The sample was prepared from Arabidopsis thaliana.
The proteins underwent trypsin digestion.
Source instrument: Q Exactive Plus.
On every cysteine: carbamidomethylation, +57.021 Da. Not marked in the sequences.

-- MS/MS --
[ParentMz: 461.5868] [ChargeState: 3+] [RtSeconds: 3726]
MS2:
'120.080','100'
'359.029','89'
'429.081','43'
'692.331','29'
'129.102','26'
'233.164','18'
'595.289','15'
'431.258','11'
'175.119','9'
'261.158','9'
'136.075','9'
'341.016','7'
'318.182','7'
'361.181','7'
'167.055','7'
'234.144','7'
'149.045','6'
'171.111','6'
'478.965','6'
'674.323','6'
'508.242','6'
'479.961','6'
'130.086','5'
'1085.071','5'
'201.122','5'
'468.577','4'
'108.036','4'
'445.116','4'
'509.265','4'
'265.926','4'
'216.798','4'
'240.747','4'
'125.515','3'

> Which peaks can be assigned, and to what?
m/z 175.119: y1 +R
m/z 361.181: y3 +GE
m/z 508.242: y4 +F
m/z 595.289: y5 +S
m/z 692.331: y6 +P
m/z 261.158: b2 +LF
m/z 431.258: b4 +VA
m/z 674.323: y6-H2O
m/z 233.164: a2
m/z 171.111: int VA
m/z 318.182: int FVA
m/z 120.080: F immonium

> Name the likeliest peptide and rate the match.
LFVAIFPSFGER [almost certain, 99%]

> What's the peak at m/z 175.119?
m/z 175.119: y1, the last residue (R), charge 1+.

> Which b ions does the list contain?
b2 and b4.